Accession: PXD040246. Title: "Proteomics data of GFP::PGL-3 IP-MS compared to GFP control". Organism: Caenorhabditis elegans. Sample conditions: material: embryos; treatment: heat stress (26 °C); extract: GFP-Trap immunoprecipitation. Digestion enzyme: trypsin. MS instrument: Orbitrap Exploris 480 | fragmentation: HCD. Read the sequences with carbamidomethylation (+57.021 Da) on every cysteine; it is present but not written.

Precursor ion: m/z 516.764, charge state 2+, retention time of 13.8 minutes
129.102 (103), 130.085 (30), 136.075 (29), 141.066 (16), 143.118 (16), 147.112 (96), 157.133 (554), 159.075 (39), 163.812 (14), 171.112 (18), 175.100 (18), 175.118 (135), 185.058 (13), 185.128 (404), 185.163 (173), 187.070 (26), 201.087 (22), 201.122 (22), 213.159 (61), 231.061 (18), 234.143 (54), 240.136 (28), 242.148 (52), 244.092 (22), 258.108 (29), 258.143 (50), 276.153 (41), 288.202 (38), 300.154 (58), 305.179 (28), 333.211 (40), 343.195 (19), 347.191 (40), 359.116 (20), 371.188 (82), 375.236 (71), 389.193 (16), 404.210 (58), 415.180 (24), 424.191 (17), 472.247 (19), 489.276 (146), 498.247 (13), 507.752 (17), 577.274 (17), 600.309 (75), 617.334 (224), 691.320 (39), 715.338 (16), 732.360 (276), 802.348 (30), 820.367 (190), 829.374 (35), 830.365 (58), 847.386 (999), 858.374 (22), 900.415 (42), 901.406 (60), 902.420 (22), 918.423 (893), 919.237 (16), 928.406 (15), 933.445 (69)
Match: VLENDESVK
Conf.: high, 90%
Mods: none
Calculated monoisotopic mass: 1031.5135 Da
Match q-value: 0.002
Source protein: Protein mac-1 (mac-1, Q9NAG4)
Protein positions: 762-770
Peak assignments:
- y1-H2O, 129.102
- y1-NH3, 130.085
- y1, 147.112
- a2, 185.163
- b2, 213.159
- y3, 333.211
- parent-H2O++, 507.752
- y5, 577.274
- y6, 691.320
- y7-H2O, 802.348
- y7, 820.367
- y8, 933.445